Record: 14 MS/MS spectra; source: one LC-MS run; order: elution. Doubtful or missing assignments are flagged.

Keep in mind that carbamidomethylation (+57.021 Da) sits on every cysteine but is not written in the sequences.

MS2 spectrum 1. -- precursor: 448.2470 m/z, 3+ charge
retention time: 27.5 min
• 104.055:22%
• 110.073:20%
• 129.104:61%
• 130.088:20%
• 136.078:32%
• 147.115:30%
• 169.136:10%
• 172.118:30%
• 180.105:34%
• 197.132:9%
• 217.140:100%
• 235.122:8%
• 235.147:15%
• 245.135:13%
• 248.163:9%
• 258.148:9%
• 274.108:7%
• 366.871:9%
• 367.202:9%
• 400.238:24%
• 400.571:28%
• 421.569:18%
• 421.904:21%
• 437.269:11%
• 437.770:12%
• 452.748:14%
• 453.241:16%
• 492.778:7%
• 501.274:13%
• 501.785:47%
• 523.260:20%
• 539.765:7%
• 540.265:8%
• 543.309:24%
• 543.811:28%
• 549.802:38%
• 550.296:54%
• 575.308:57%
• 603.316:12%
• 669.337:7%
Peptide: MLPPHVANAHQK (high)
Error: +16.1 ppm
Annotation:
• 104.055:22% immonium M
• 110.073:20% immonium H
• 129.104:61% y1-H2O
• 130.088:20% y1-NH3
• 136.078:32% n/a
• 147.115:30% y1
• 169.136:10% n/a
• 172.118:30% n/a
• 180.105:34% n/a
• 197.132:9% n/a
• 217.140:100% a2
• 235.122:8% n/a
• 235.147:15% n/a
• 245.135:13% b2
• 248.163:9% n/a
• 258.148:9% y2-NH3
• 274.108:7% n/a
• 366.871:9% y10^3
• 367.202:9% y10^3 M+1
• 400.238:24% n/a
• 400.571:28% n/a
• 421.569:18% n/a
• 421.904:21% n/a
• 437.269:11% n/a
• 437.770:12% n/a
• 452.748:14% y8^2
• 453.241:16% n/a
• 492.778:7% n/a
• 501.274:13% y9^2
• 501.785:47% n/a
• 523.260:20% n/a
• 539.765:7% n/a
• 540.265:8% n/a
• 543.309:24% n/a
• 543.811:28% n/a
• 549.802:38% y10^2
• 550.296:54% n/a
• 575.308:57% n/a
• 603.316:12% n/a
• 669.337:7% n/a

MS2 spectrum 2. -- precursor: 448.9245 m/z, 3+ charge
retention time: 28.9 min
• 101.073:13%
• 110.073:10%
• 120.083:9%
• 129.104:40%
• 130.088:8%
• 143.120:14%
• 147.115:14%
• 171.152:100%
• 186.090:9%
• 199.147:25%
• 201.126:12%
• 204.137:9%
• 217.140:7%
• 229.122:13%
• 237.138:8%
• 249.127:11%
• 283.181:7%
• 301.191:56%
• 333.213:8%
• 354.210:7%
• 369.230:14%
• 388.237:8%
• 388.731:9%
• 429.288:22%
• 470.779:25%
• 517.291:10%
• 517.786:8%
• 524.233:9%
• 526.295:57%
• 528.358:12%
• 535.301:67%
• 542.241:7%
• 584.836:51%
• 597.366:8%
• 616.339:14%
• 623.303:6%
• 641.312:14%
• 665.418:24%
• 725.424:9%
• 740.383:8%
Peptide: IDKLNDKELEK (high)
Error: +16.4 ppm
Annotation:
• 101.073:13% n/a
• 110.073:10% n/a
• 120.083:9% n/a
• 129.104:40% n/a
• 130.088:8% y1-NH3
• 143.120:14% n/a
• 147.115:14% y1
• 171.152:100% n/a
• 186.090:9% n/a
• 199.147:25% n/a
• 201.126:12% a2
• 204.137:9% n/a
• 217.140:7% n/a
• 229.122:13% b2
• 237.138:8% n/a
• 249.127:11% n/a
• 283.181:7% n/a
• 301.191:56% n/a
• 333.213:8% n/a
• 354.210:7% n/a
• 369.230:14% n/a
• 388.237:8% n/a
• 388.731:9% n/a
• 429.288:22% n/a
• 470.779:25% n/a
• 517.291:10% n/a
• 517.786:8% n/a
• 524.233:9% n/a
• 526.295:57% b9-H2O^2
• 528.358:12% n/a
• 535.301:67% b9^2
• 542.241:7% n/a
• 584.836:51% n/a
• 597.366:8% n/a
• 616.339:14% y10^2
• 623.303:6% n/a
• 641.312:14% n/a
• 665.418:24% n/a
• 725.424:9% n/a
• 740.383:8% n/a

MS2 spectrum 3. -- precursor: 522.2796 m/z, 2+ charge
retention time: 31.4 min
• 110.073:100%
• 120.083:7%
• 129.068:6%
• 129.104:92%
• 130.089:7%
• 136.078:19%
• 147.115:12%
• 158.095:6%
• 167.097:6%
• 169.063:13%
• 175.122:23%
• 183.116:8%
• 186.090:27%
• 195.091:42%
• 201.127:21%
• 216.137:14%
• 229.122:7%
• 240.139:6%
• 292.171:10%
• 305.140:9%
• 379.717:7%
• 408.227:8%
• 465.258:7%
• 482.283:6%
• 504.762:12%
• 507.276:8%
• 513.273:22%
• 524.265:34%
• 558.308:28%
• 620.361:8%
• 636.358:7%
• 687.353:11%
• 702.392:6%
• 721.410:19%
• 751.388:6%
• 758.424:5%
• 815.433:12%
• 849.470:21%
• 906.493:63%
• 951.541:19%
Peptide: HGQTLFNAR (very high)
Error: +13.2 ppm
Annotation:
• 110.073:100% immonium H
• 120.083:7% immonium F
• 129.068:6% n/a
• 129.104:92% n/a
• 130.089:7% n/a
• 136.078:19% n/a
• 147.115:12% n/a
• 158.095:6% y1-NH3
• 167.097:6% a2
• 169.063:13% n/a
• 175.122:23% y1
• 183.116:8% n/a
• 186.090:27% int GQ
• 195.091:42% b2
• 201.127:21% n/a
• 216.137:14% n/a
• 229.122:7% n/a
• 240.139:6% n/a
• 292.171:10% n/a
• 305.140:9% b3-H2O
• 379.717:7% n/a
• 408.227:8% n/a
• 465.258:7% n/a
• 482.283:6% n/a
• 504.762:12% n/a
• 507.276:8% y4
• 513.273:22% parent-H2O^2
• 524.265:34% n/a
• 558.308:28% n/a
• 620.361:8% y5
• 636.358:7% n/a
• 687.353:11% n/a
• 702.392:6% n/a
• 721.410:19% y6
• 751.388:6% n/a
• 758.424:5% n/a
• 815.433:12% n/a
• 849.470:21% y7
• 906.493:63% y8
• 951.541:19% n/a

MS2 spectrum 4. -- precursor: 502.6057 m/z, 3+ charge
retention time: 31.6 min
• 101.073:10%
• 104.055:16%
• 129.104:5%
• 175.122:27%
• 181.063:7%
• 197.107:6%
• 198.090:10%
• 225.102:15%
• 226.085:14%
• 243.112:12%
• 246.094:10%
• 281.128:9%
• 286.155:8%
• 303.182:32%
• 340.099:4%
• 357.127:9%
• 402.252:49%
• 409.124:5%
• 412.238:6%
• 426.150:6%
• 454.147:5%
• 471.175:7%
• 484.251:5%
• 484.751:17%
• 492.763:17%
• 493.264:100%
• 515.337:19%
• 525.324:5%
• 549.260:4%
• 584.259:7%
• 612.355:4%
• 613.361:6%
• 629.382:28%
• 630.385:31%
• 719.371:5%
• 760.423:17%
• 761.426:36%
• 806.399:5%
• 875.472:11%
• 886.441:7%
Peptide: GKNTVVTSGLESADK (low)
Annotation:
• 101.073:10% n/a
• 104.055:16% n/a
• 129.104:5% n/a
• 175.122:27% n/a
• 181.063:7% n/a
• 197.107:6% n/a
• 198.090:10% n/a
• 225.102:15% n/a
• 226.085:14% n/a
• 243.112:12% n/a
• 246.094:10% n/a
• 281.128:9% n/a
• 286.155:8% n/a
• 303.182:32% n/a
• 340.099:4% n/a
• 357.127:9% n/a
• 402.252:49% n/a
• 409.124:5% n/a
• 412.238:6% n/a
• 426.150:6% n/a
• 454.147:5% n/a
• 471.175:7% n/a
• 484.251:5% n/a
• 484.751:17% n/a
• 492.763:17% n/a
• 493.264:100% n/a
• 515.337:19% n/a
• 525.324:5% n/a
• 549.260:4% y5
• 584.259:7% n/a
• 612.355:4% n/a
• 613.361:6% n/a
• 629.382:28% n/a
• 630.385:31% n/a
• 719.371:5% y7
• 760.423:17% n/a
• 761.426:36% n/a
• 806.399:5% y8
• 875.472:11% n/a
• 886.441:7% n/a

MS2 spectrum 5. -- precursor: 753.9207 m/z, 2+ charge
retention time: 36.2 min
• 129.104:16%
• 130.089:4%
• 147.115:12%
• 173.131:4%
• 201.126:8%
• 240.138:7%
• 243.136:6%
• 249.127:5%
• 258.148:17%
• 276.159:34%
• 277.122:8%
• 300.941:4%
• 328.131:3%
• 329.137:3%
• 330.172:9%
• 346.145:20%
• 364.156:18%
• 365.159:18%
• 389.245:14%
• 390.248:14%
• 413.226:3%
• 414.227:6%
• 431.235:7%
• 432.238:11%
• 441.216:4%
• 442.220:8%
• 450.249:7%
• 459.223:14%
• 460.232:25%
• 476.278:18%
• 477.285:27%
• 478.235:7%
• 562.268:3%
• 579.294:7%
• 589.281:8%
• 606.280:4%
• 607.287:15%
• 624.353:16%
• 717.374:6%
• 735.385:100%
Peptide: no peptide assigned

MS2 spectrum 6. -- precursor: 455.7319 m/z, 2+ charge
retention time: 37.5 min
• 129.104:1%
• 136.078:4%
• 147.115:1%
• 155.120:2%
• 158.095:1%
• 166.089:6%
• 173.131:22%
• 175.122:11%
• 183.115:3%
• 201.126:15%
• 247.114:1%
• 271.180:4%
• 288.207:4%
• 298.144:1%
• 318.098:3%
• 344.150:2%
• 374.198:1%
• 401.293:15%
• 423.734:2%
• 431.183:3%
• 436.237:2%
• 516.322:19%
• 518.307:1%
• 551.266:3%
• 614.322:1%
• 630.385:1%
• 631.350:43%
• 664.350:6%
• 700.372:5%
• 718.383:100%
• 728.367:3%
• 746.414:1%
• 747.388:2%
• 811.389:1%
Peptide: VM(ox)IDNFR (high)
Error: +12.5 ppm
Annotation:
• 129.104:1% n/a
• 136.078:4% n/a
• 147.115:1% n/a
• 155.120:2% n/a
• 158.095:1% y1-NH3
• 166.089:6% n/a
• 173.131:22% n/a
• 175.122:11% y1
• 183.115:3% b2-CH4SO
• 201.126:15% n/a
• 247.114:1% b2
• 271.180:4% n/a
• 288.207:4% n/a
• 298.144:1% n/a
• 318.098:3% n/a
• 344.150:2% n/a
• 374.198:1% n/a
• 401.293:15% n/a
• 423.734:2% parent-CH4SO^2
• 431.183:3% n/a
• 436.237:2% y3
• 516.322:19% n/a
• 518.307:1% n/a
• 551.266:3% y4
• 614.322:1% n/a
• 630.385:1% n/a
• 631.350:43% n/a
• 664.350:6% y5
• 700.372:5% n/a
• 718.383:100% n/a
• 728.367:3% n/a
• 746.414:1% n/a
• 747.388:2% y6-CH4SO
• 811.389:1% y6

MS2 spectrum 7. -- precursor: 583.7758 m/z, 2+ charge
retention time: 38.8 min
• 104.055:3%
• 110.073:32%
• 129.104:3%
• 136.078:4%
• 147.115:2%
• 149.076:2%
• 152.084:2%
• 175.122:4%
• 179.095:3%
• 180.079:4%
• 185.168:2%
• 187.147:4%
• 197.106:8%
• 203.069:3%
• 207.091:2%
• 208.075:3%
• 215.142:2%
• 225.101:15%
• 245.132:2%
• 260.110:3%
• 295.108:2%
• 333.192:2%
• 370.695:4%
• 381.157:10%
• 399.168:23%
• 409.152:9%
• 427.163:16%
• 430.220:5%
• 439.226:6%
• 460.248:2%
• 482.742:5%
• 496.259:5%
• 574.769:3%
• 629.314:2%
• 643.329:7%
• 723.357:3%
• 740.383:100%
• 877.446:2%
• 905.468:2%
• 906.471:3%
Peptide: M(ox)NYIYGYAR (high)
Error: +12.3 ppm
Annotation:
• 104.055:3% immonium M
• 110.073:32% n/a
• 129.104:3% n/a
• 136.078:4% immonium Y
• 147.115:2% n/a
• 149.076:2% n/a
• 152.084:2% n/a
• 175.122:4% y1
• 179.095:3% n/a
• 180.079:4% n/a
• 185.168:2% n/a
• 187.147:4% n/a
• 197.106:8% n/a
• 203.069:3% n/a
• 207.091:2% n/a
• 208.075:3% n/a
• 215.142:2% n/a
• 225.101:15% n/a
• 245.132:2% n/a
• 260.110:3% n/a
• 295.108:2% n/a
• 333.192:2% n/a
• 370.695:4% n/a
• 381.157:10% n/a
• 399.168:23% n/a
• 409.152:9% n/a
• 427.163:16% n/a
• 430.220:5% n/a
• 439.226:6% n/a
• 460.248:2% n/a
• 482.742:5% n/a
• 496.259:5% n/a
• 574.769:3% parent-H2O^2
• 629.314:2% y5
• 643.329:7% n/a
• 723.357:3% n/a
• 740.383:100% n/a
• 877.446:2% n/a
• 905.468:2% y7
• 906.471:3% n/a

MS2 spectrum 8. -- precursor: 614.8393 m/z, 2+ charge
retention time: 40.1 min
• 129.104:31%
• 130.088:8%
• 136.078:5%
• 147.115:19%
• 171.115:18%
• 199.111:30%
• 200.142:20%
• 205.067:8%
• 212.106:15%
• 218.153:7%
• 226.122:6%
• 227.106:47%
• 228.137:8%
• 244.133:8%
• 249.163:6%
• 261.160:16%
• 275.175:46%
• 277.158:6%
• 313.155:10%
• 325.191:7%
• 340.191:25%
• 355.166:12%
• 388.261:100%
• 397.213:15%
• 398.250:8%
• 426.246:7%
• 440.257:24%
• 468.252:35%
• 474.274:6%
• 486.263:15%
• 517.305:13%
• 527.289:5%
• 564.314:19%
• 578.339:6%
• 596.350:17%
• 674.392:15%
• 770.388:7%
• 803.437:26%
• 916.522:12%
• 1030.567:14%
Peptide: TPNIESLNVNK (very high)
Error: +14.7 ppm
Annotation:
• 129.104:31% y1-H2O
• 130.088:8% y1-NH3
• 136.078:5% n/a
• 147.115:19% y1
• 171.115:18% a2
• 199.111:30% b2
• 200.142:20% n/a
• 205.067:8% n/a
• 212.106:15% n/a
• 218.153:7% n/a
• 226.122:6% n/a
• 227.106:47% n/a
• 228.137:8% n/a
• 244.133:8% y2-NH3
• 249.163:6% n/a
• 261.160:16% y2
• 275.175:46% n/a
• 277.158:6% n/a
• 313.155:10% b3
• 325.191:7% int PNI
• 340.191:25% n/a
• 355.166:12% n/a
• 388.261:100% n/a
• 397.213:15% n/a
• 398.250:8% n/a
• 426.246:7% b4
• 440.257:24% n/a
• 468.252:35% n/a
• 474.274:6% y4
• 486.263:15% n/a
• 517.305:13% n/a
• 527.289:5% n/a
• 564.314:19% y10^2
• 578.339:6% n/a
• 596.350:17% n/a
• 674.392:15% y6
• 770.388:7% n/a
• 803.437:26% y7
• 916.522:12% y8
• 1030.567:14% y9

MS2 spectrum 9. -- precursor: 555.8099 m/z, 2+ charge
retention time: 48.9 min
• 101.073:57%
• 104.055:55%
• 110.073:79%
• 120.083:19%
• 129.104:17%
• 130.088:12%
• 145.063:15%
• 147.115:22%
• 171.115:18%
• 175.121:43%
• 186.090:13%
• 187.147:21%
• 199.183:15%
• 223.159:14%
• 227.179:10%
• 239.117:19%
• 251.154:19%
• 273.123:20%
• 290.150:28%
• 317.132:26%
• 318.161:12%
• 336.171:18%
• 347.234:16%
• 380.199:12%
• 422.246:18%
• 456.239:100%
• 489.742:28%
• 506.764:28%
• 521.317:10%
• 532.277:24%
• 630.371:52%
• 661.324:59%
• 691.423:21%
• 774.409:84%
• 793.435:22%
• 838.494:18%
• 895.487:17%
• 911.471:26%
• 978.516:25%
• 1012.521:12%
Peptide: SGQFGLVFQK (high)
Error: +16.5 ppm
Annotation:
• 101.073:57% immonium Q
• 104.055:55% n/a
• 110.073:79% n/a
• 120.083:19% immonium F
• 129.104:17% y1-H2O
• 130.088:12% y1-NH3
• 145.063:15% b2
• 147.115:22% y1
• 171.115:18% n/a
• 175.121:43% n/a
• 186.090:13% n/a
• 187.147:21% n/a
• 199.183:15% n/a
• 223.159:14% n/a
• 227.179:10% n/a
• 239.117:19% n/a
• 251.154:19% n/a
• 273.123:20% b3
• 290.150:28% n/a
• 317.132:26% n/a
• 318.161:12% n/a
• 336.171:18% n/a
• 347.234:16% n/a
• 380.199:12% n/a
• 422.246:18% y3
• 456.239:100% n/a
• 489.742:28% n/a
• 506.764:28% n/a
• 521.317:10% y4
• 532.277:24% n/a
• 630.371:52% n/a
• 661.324:59% n/a
• 691.423:21% y6
• 774.409:84% n/a
• 793.435:22% n/a
• 838.494:18% y7
• 895.487:17% n/a
• 911.471:26% n/a
• 978.516:25% n/a
• 1012.521:12% n/a
Apparently also in the isolation window: MGQYPWSLK/2 at m/z 555.29, with 317.132 is b3, 347.234 is y3, 630.371 is y5, 793.435 is y6, 978.516 is y8

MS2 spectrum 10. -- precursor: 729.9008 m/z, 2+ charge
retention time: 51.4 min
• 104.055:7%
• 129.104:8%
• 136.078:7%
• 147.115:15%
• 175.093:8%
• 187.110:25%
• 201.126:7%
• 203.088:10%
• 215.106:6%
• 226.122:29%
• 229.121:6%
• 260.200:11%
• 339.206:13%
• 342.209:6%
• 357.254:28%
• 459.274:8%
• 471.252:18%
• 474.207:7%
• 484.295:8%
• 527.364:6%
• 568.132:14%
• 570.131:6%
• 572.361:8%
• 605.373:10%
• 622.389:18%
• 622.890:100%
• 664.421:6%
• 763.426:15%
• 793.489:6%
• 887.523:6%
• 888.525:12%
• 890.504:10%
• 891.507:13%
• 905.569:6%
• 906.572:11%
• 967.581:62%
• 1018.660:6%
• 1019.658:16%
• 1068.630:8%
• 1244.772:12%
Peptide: MASTTPANILGLNR (high)
Error: +14.4 ppm
Annotation:
• 104.055:7% immonium M
• 129.104:8% n/a
• 136.078:7% n/a
• 147.115:15% n/a
• 175.093:8% a2
• 187.110:25% n/a
• 201.126:7% n/a
• 203.088:10% b2
• 215.106:6% n/a
• 226.122:29% n/a
• 229.121:6% n/a
• 260.200:11% n/a
• 339.206:13% n/a
• 342.209:6% n/a
• 357.254:28% n/a
• 459.274:8% y4
• 471.252:18% n/a
• 474.207:7% b5-H2O
• 484.295:8% y9^2
• 527.364:6% n/a
• 568.132:14% n/a
• 570.131:6% n/a
• 572.361:8% y5
• 605.373:10% n/a
• 622.389:18% n/a
• 622.890:100% n/a
• 664.421:6% n/a
• 763.426:15% n/a
• 793.489:6% n/a
• 887.523:6% n/a
• 888.525:12% n/a
• 890.504:10% n/a
• 891.507:13% n/a
• 905.569:6% n/a
• 906.572:11% n/a
• 967.581:62% y9
• 1018.660:6% n/a
• 1019.658:16% n/a
• 1068.630:8% y10
• 1244.772:12% n/a
Apparently also in the isolation window: DVPQLIQHGLPLK/2 at m/z 729.44, with 147.115 is y1, 215.106 is b2, 260.200 is y2, 357.254 is y3, 527.364 is y5, 664.421 is y6, 905.569 is y8, 1018.660 is y9

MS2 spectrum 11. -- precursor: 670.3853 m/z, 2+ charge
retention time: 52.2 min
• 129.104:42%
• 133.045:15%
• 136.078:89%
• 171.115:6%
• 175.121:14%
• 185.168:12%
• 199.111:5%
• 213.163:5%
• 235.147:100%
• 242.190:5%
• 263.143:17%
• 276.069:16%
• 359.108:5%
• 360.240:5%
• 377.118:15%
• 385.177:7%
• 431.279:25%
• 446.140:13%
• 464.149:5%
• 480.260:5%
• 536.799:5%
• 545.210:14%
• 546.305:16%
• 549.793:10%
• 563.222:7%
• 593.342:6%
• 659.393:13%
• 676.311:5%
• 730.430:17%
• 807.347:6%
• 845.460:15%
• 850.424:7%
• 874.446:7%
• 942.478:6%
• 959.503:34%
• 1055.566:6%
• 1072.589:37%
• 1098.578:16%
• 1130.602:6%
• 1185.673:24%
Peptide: KLPTSSVFWFK (low)
Annotation:
• 129.104:42% n/a
• 133.045:15% n/a
• 136.078:89% n/a
• 171.115:6% n/a
• 175.121:14% n/a
• 185.168:12% n/a
• 199.111:5% n/a
• 213.163:5% n/a
• 235.147:100% n/a
• 242.190:5% b2
• 263.143:17% n/a
• 276.069:16% n/a
• 359.108:5% n/a
• 360.240:5% n/a
• 377.118:15% n/a
• 385.177:7% n/a
• 431.279:25% n/a
• 446.140:13% n/a
• 464.149:5% n/a
• 480.260:5% y3
• 536.799:5% n/a
• 545.210:14% n/a
• 546.305:16% n/a
• 549.793:10% y9^2
• 563.222:7% n/a
• 593.342:6% n/a
• 659.393:13% n/a
• 676.311:5% n/a
• 730.430:17% n/a
• 807.347:6% n/a
• 845.460:15% n/a
• 850.424:7% n/a
• 874.446:7% n/a
• 942.478:6% n/a
• 959.503:34% n/a
• 1055.566:6% n/a
• 1072.589:37% n/a
• 1098.578:16% y9
• 1130.602:6% n/a
• 1185.673:24% n/a

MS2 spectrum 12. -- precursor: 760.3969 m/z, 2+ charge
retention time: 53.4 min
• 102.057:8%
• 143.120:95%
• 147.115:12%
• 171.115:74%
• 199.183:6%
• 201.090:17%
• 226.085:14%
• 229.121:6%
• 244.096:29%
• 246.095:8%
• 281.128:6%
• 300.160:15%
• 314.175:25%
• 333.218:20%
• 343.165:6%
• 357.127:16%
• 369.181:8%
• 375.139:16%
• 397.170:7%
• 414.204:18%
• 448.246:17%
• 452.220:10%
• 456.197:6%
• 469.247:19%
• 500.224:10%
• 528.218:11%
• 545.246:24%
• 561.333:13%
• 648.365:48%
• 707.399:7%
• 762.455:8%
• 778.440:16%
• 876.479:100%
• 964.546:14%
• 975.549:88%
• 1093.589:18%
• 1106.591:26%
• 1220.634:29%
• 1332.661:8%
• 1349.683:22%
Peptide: AVENMVDISLDSVK (very high)
Error: +12.7 ppm
Annotation:
• 102.057:8% immonium E
• 143.120:95% a2
• 147.115:12% y1
• 171.115:74% b2
• 199.183:6% n/a
• 201.090:17% n/a
• 226.085:14% int EN-H2O
• 229.121:6% int VE
• 244.096:29% int EN
• 246.095:8% int NM
• 281.128:6% n/a
• 300.160:15% b3
• 314.175:25% n/a
• 333.218:20% y3
• 343.165:6% int VEN
• 357.127:16% int ENM-H2O
• 369.181:8% n/a
• 375.139:16% int ENM
• 397.170:7% n/a
• 414.204:18% b4
• 448.246:17% y4
• 452.220:10% n/a
• 456.197:6% n/a
• 469.247:19% n/a
• 500.224:10% n/a
• 528.218:11% b5-NH3
• 545.246:24% b5
• 561.333:13% y5
• 648.365:48% y6
• 707.399:7% n/a
• 762.455:8% n/a
• 778.440:16% n/a
• 876.479:100% y8
• 964.546:14% n/a
• 975.549:88% y9
• 1093.589:18% n/a
• 1106.591:26% y10
• 1220.634:29% y11
• 1332.661:8% y12-NH3
• 1349.683:22% y12
Apparently also in the isolation window: AELIESVATSTGLTK/2 at m/z 760.43, with 201.090 is b2, 314.175 is b3, 707.399 is y7, 778.440 is y8, 964.546 is y10, 1093.589 is y11

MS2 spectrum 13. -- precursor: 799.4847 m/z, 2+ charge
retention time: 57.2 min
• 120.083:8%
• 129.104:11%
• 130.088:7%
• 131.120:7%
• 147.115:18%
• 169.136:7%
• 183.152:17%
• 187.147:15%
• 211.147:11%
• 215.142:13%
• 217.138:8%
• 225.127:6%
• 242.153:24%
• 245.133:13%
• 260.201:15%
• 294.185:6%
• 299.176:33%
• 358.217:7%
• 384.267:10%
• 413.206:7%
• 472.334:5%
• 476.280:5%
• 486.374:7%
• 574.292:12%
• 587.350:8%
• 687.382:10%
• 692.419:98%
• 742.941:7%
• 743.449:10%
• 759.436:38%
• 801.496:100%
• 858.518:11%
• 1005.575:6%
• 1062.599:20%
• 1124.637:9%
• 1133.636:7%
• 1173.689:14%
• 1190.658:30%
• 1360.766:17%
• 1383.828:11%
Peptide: LTPLSDLEKDIIIK (very high)
Error: +13.1 ppm
Annotation:
• 120.083:8% n/a
• 129.104:11% y1-H2O
• 130.088:7% y1-NH3
• 131.120:7% n/a
• 147.115:18% y1
• 169.136:7% n/a
• 183.152:17% n/a
• 187.147:15% a2
• 211.147:11% n/a
• 215.142:13% b2
• 217.138:8% n/a
• 225.127:6% n/a
• 242.153:24% n/a
• 245.133:13% n/a
• 260.201:15% y2
• 294.185:6% b3-H2O
• 299.176:33% n/a
• 358.217:7% n/a
• 384.267:10% n/a
• 413.206:7% int PLSD
• 472.334:5% n/a
• 476.280:5% n/a
• 486.374:7% y4
• 574.292:12% n/a
• 587.350:8% y10^2
• 687.382:10% n/a
• 692.419:98% y12^2
• 742.941:7% y13^2
• 743.449:10% y13^2 M+1
• 759.436:38% n/a
• 801.496:100% n/a
• 858.518:11% n/a
• 1005.575:6% n/a
• 1062.599:20% n/a
• 1124.637:9% n/a
• 1133.636:7% n/a
• 1173.689:14% y10
• 1190.658:30% n/a
• 1360.766:17% n/a
• 1383.828:11% y12

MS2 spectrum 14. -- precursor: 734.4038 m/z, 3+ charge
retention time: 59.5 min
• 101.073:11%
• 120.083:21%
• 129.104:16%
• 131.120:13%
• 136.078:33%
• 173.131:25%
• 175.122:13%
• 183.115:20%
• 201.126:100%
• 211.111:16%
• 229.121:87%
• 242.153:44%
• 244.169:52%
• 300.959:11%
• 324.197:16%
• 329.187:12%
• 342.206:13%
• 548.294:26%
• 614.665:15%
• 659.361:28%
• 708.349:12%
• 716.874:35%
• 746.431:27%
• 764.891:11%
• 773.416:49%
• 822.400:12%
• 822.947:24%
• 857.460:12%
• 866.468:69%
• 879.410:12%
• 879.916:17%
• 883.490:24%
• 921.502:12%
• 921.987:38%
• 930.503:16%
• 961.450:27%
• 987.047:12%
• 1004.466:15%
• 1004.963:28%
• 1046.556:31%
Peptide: EVIQSVLDGTIYHGIANFPK (very high)
Error: +16.7 ppm
Annotation:
• 101.073:11% immonium Q
• 120.083:21% immonium F
• 129.104:16% y1-H2O
• 131.120:13% n/a
• 136.078:33% immonium Y
• 173.131:25% n/a
• 175.122:13% n/a
• 183.115:20% n/a
• 201.126:100% a2
• 211.111:16% b2-H2O
• 229.121:87% b2
• 242.153:44% int IQ
• 244.169:52% y2
• 300.959:11% n/a
• 324.197:16% b3-H2O
• 329.187:12% int IQS
• 342.206:13% b3
• 548.294:26% n/a
• 614.665:15% n/a
• 659.361:28% y12^2
• 708.349:12% n/a
• 716.874:35% y13^2
• 746.431:27% y7
• 764.891:11% n/a
• 773.416:49% y14^2
• 822.400:12% n/a
• 822.947:24% y15^2
• 857.460:12% y16-H2O^2
• 866.468:69% y16^2
• 879.410:12% n/a
• 879.916:17% n/a
• 883.490:24% y8
• 921.502:12% n/a
• 921.987:38% y17-NH3^2
• 930.503:16% y17^2
• 961.450:27% n/a
• 987.047:12% y18^2
• 1004.466:15% n/a
• 1004.963:28% n/a
• 1046.556:31% y9

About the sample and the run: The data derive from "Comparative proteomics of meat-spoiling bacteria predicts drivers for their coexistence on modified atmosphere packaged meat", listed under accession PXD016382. Recorded for this sample: material: bacterial cells; medium: meat simulation medium; time: exponential growth phase. The sample was digested using trypsin. Spectra were acquired by HCD fragmentation; the instrument was Q Exactive HF-X.